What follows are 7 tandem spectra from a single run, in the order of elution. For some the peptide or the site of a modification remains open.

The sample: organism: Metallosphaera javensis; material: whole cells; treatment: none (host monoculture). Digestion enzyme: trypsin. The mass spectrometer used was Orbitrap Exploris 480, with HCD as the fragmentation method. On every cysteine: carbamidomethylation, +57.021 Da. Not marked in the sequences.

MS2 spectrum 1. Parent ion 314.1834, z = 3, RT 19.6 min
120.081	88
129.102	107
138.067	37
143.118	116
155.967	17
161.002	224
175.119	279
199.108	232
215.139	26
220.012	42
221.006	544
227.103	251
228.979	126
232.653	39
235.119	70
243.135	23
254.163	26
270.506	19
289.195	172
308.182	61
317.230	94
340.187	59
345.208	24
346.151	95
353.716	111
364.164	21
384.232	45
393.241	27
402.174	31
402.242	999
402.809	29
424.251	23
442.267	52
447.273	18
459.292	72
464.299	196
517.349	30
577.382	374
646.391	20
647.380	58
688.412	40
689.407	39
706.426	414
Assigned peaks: 120.081 F immonium, 175.119 y1+, 199.108 internal-PE-CO, 215.139 internal-EL-CO, 227.103 internal-PE, 232.653 y3++, 235.119 b2+, 243.135 internal-EL, 289.195 y4++, 308.182 prec-H2O+++, 317.230 y2+, 340.187 internal-PEL, 346.151 b3-H2O+, 353.716 y5++, 364.164 b3+, 393.241 y6-H2O++, 402.242 y6++, 447.273 y3-NH3+, 464.299 y3+, 577.382 y4+, 688.412 y5-H2O+, 706.426 y5+
Likeliest peptide: HPELFK[Methyl]R
Estimated confidence: fairly high
Modified residues: methylation on K6 | Bonds covered: 6 of 6 | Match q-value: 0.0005 | Observed mass: 939.528 Da

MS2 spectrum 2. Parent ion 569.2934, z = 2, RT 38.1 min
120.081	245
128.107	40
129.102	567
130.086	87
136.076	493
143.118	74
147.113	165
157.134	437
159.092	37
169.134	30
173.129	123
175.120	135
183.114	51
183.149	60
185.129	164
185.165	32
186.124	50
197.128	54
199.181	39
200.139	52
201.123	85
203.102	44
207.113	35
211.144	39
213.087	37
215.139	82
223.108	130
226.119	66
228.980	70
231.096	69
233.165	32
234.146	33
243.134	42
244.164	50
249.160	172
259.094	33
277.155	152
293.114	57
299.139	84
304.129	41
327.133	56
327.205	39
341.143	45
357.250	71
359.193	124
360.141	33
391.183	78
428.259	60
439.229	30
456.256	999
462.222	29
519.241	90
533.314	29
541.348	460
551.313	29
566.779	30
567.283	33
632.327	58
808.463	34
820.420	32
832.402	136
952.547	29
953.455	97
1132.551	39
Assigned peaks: 120.081 F immonium, 157.134 a2+, 185.129 b2+, 244.164 a3+, 359.193 b4+, 391.183 y3+, 462.222 y4+, 519.241 y5+, 632.327 y6+, 953.455 y9+
Likeliest peptide: AISSFIGAKED
Estimated confidence: medium
Observed mass: 1136.572 Da

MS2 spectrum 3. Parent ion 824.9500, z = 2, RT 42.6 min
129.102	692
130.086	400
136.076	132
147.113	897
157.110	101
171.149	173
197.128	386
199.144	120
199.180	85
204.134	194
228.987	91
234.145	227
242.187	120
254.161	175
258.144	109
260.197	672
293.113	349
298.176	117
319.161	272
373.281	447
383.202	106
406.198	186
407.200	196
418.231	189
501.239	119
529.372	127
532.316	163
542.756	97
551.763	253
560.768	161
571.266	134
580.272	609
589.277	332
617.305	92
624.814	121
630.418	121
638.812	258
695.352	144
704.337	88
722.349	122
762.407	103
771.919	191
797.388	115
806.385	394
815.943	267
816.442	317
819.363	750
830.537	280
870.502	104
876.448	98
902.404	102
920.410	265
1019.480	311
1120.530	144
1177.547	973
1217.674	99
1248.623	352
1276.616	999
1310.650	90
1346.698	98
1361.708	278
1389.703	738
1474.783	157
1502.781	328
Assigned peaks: 129.102 y1-H2O+, 130.086 y1-NH3+, 136.076 Y immonium, 147.113 y1+, 242.187 y2-H2O+, 254.161 b2+, 258.144 internal-VTG, 260.197 y2+, 373.281 y3+, 383.202 b3+, 501.239 b9-H2O++, 529.372 y5+, 551.763 b10-H2O++, 560.768 b10++, 580.272 b11-H2O++, 589.277 b11++, 617.305 b5+, 630.418 y6+, 638.812 b12++, 695.352 b13++, 704.337 b6+, 815.943 prec-H2O++, 816.442 prec-NH3++, 819.363 b7+, 830.537 y8+, 902.404 b8-H2O+, 920.410 b8+, 1019.480 b9+, 1120.530 b10+, 1177.547 b11+, 1248.623 a12+, 1276.616 b12+, 1361.708 a13+, 1389.703 b13+, 1474.783 y14-H2O+, 1502.781 b14+
Likeliest peptide: RPEAYSN[Deamidated]TVTGVLLK
Estimated confidence: high
Modified residues: deamidation on N7 | Bonds covered: 12 of 14 | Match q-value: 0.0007 | Observed mass: 1647.885 Da

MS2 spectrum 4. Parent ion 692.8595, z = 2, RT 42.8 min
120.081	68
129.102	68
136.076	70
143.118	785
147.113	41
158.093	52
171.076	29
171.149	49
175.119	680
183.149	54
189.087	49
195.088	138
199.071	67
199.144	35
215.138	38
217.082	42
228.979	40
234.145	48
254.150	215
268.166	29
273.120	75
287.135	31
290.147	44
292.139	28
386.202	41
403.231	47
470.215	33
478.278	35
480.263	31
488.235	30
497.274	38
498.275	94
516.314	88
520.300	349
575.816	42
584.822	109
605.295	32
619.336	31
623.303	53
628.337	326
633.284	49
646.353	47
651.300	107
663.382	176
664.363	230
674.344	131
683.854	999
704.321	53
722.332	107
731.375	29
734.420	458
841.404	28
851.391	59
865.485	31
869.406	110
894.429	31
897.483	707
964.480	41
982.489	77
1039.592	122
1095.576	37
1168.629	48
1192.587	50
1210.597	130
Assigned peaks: 120.081 F immonium, 136.076 Y immonium, 158.093 y1-NH3+, 175.119 y1+, 189.087 a2+, 199.071 b2-H2O+, 217.082 b2+, 273.120 y2-NH3+, 290.147 y2+, 386.202 y3-NH3+, 403.231 y3+, 488.235 b4+, 516.314 y4+, 520.300 y8++, 575.816 y9-H2O++, 584.822 y9++, 619.336 y10-H2O++, 623.303 a5+, 628.337 y10++, 633.284 b5-H2O+, 646.353 y5-NH3+, 651.300 b5+, 663.382 y5+, 683.854 prec-H2O++, 704.321 b6-H2O+, 722.332 b6+, 734.420 y6+, 841.404 a7+, 851.391 b7-H2O+, 869.406 b7+, 897.483 y7+, 964.480 b8-H2O+, 982.489 b8+, 1039.592 y8+, 1095.576 b9+, 1168.629 y9+, 1192.587 b10-H2O+, 1210.597 b10+
Likeliest peptide: ESEK[Methyl]YAFLLDR
Estimated confidence: fairly high
Modified residues: methylation on K4 | Bonds covered: 10 of 10 | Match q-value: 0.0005 | Observed mass: 1383.704 Da

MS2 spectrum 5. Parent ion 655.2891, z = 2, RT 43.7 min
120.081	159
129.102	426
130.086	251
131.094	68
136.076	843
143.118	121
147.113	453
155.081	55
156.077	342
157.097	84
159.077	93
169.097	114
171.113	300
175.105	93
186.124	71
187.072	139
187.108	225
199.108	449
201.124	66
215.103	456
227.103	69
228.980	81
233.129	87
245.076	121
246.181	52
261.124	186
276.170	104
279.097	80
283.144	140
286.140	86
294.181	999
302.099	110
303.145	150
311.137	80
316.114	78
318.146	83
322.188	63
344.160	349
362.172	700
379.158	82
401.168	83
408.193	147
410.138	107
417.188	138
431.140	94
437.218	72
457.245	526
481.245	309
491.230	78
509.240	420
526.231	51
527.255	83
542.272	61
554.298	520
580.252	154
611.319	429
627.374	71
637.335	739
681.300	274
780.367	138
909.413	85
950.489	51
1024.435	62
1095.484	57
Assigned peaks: 120.081 F immonium, 136.076 Y immonium, 156.077 y1+, 187.108 a2+, 215.103 b2+, 286.140 b3+, 302.099 internal-DAD, 303.145 y2+, 316.114 internal-ADE, 401.168 b4+, 417.188 y3+, 431.140 internal-DADE, 526.231 internal-TYNF, 580.252 y4+, 681.300 y5+, 780.367 y6+, 909.413 y7+, 1024.435 y8+, 1095.484 y9+
Likeliest peptide: VDADEVTYNFH
Estimated confidence: high
Modified residues: none | Bonds covered: 9 of 10 | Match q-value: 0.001 | Observed mass: 1308.564 Da

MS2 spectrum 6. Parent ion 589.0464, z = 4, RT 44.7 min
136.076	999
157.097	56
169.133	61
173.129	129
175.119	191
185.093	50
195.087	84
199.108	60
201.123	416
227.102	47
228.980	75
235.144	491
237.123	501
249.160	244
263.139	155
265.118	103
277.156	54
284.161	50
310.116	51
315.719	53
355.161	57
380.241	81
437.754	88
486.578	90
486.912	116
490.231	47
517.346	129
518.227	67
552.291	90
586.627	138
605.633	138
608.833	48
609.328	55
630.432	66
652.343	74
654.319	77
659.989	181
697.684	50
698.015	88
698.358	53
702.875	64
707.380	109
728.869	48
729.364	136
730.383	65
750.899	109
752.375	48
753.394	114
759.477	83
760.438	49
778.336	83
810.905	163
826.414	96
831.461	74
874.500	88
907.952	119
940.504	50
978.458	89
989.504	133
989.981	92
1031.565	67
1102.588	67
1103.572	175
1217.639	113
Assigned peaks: 136.076 Y immonium, 173.129 internal-SL-CO, 175.119 y1+, 195.087 internal-GH, 201.123 internal-SL, 235.144 a2+, 249.160 internal-YI-CO, 263.139 b2+, 277.156 internal-YI, 310.116 internal-GHD, 315.719 y5++, 380.241 y6++, 437.754 y7++, 517.346 y4+, 552.291 y9++, 586.627 y15+++, 605.633 y16+++, 608.833 y10++, 630.432 y5+, 652.343 y11++, 659.989 y17+++, 697.684 y18+++, 698.015 y18+++ 13C, 702.875 y12++, 753.394 y13++, 759.477 y6+, 810.905 y14++, 874.500 y7+, 907.952 y16++, 1103.572 y9+
Likeliest peptide: VYIYGHDTTSLNDDELSK[Methyl]IR
Estimated confidence: fairly high
Modified residues: methylation on K18 | Bonds covered: 15 of 19 | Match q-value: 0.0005 | Observed mass: 2352.156 Da

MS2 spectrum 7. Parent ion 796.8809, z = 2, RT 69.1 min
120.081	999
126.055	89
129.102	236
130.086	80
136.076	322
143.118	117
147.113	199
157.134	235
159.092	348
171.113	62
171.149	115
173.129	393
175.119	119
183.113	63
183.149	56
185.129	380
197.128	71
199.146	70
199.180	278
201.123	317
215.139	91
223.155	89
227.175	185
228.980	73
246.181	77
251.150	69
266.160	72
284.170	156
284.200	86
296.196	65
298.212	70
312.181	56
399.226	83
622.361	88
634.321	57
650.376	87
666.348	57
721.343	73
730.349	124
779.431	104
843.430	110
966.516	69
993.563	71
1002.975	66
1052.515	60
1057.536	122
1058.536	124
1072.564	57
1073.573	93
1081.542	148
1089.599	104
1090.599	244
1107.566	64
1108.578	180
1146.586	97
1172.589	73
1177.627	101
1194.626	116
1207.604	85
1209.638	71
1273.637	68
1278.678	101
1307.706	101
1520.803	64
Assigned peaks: 120.081 F immonium, 129.102 y1-H2O+, 130.086 y1-NH3+, 136.076 Y immonium, 147.113 y1+, 246.181 y2+, 666.348 y6-CH4SO+, 730.349 y6+, 779.431 y7-CH4SO+, 843.430 y7+, 993.563 y9-CH4SO+, 1172.589 y10+, 1209.638 y11-CH4SO+, 1273.637 y11+
Likeliest peptide: N[Deamidated]GFTDTLIM[Oxidation]SYSVK
Estimated confidence: medium
Observed mass: 1591.747 Da